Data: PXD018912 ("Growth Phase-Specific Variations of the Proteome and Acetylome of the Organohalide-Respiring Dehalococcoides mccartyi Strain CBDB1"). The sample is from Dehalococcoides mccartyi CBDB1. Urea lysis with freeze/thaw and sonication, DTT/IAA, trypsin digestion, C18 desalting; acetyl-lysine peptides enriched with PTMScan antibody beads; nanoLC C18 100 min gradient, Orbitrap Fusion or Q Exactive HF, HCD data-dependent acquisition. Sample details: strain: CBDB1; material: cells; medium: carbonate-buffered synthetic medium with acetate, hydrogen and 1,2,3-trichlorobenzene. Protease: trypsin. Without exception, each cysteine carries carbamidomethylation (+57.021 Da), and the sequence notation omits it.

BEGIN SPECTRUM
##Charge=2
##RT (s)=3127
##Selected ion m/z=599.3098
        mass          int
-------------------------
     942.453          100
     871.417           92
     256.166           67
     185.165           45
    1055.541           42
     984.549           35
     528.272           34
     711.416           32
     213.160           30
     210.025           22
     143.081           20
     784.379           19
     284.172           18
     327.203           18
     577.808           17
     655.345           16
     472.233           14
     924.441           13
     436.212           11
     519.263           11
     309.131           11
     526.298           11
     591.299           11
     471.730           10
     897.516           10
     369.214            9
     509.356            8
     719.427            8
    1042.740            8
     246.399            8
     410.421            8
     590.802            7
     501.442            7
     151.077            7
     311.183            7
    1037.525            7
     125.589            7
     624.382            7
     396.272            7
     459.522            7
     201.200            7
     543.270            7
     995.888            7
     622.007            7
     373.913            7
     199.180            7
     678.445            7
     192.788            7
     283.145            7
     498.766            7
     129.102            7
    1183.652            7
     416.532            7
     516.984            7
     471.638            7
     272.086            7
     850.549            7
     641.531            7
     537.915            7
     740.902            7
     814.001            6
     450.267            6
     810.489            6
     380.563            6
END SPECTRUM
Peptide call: [Carbamyl]-VLASEELEHK
Assignment confidence: fair
Lower-ranked matches: none
Observed mass: 1196.605 Da
Fragment matches:
* 284.172 = y2+
* 526.298 = y4+
* 655.345 = y5+
* 784.379 = y6+
* 871.417 = y7+
* 436.212 = y7++
* 942.453 = y8+
* 471.730 = y8++
* 1055.541 = y9+
* 528.272 = y9++
* 143.081 = b1+
* 256.166 = b2+
* 327.203 = b3+
* 129.102 = y1-H2O+
* 924.441 = y8-H2O+
* 1037.525 = y9-H2O+
* 519.263 = y9-H2O++
* 590.802 = precursor-NH3++
* 591.299 = precursor-NH3++ 13C